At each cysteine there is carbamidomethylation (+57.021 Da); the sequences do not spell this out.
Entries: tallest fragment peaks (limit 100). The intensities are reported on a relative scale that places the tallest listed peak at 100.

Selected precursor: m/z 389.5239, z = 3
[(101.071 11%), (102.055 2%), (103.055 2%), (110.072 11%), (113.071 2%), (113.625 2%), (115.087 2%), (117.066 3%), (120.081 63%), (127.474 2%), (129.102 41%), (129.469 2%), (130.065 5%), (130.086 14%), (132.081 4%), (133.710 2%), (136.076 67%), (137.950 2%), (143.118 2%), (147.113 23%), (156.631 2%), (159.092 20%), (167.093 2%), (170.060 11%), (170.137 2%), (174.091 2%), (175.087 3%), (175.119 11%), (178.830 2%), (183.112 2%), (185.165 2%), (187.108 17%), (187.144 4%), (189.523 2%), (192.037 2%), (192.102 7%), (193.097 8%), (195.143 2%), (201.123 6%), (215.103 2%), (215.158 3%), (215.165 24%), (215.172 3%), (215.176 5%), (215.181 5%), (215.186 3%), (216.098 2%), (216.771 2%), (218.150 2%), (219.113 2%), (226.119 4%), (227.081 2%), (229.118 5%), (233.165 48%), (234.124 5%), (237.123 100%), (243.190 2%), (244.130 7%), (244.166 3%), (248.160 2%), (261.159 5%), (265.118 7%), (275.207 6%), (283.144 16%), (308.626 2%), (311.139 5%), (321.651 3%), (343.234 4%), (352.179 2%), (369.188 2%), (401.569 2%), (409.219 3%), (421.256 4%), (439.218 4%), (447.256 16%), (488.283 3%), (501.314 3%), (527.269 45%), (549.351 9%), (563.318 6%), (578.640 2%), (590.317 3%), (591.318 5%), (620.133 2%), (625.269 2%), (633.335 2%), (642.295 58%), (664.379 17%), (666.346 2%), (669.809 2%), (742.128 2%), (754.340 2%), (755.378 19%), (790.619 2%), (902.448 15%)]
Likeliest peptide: TYFIDHNTR
How sure: 0.95
Mods: none; Monoisotopic mass: 1165.5516 Da; Precursor error: -1.5 ppm; Matched intensity: 56%; Bonds covered: 5 of 8; Measured neutral mass: 1165.550 Da; Residues whose order the peaks leave open: T1-Y2, H6-T8
Explained peaks:
175.119	y(1)
527.269	y(4)
642.295	y(5)
321.651	y(5)++
755.378	y(6)
902.448	y(7)
265.118	b(2)
625.269	y(5)-NH3
369.188	y(6)-H2O++
237.123	a(2)
201.123	internal-ID-CO
216.098	internal-NT
229.118	internal-ID
233.165	internal-FI-CO
261.159	internal-FI
283.144	internal-YF-CO
311.139	internal-YF
110.072	imm. H
120.081	imm. F
136.076	imm. Y

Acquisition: The sample was obtained from Nicotiana benthamiana. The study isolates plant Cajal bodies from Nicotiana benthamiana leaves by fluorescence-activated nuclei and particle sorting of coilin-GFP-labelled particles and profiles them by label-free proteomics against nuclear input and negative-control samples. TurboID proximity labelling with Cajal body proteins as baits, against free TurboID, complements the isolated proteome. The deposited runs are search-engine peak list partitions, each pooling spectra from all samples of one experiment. Conditions of this sample: material: leaf; extract: streptavidin-enriched biotinylated proteins; treatment: biotin labelling; method: Q Exactive HF, top7; pooled peak list. enzyme=trypsin. Processing: isotope clusters collapsed and converted to charge 1; other peaks left as measured.